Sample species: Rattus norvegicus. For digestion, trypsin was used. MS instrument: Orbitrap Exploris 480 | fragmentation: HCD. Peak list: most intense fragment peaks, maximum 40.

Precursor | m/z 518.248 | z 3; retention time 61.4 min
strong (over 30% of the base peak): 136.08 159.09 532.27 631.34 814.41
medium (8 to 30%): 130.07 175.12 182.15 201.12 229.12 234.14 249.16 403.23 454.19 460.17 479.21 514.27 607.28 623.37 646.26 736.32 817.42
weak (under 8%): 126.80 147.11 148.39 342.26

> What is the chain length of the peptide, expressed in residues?
12 residues long.

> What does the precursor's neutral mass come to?
Subtract 1.00728 from the m/z and multiply the result by 3: 1551.722 Da.

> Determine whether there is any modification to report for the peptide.
No reportable modification.

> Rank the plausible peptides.
  LYSDEQWVEVER (almost certain, 98%)

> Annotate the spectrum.
136.08 (imm Y), 159.09 (imm W), 175.12 (y1+), 201.12 (internal VE-CO), 229.12 (internal VE), 249.16 (a2+), 403.23 (y3+), 460.17 (internal SDEQ), 479.21 (b4+), 514.27 (y4-H2O+), 532.27 (y4+), 631.34 (y5+), 736.32 (b6+), 817.42 (y6+)

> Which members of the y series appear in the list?
y1, y3, y4, y5 and y6.

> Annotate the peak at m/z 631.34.
m/z: 631.34 | Ion: y5+ | Description: the last 5 residues (VEVER), charge 1+

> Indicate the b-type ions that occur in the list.
b4 and b6.

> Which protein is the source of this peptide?
Copine-6 (Cpne6, A6KH05), residues 48 to 59.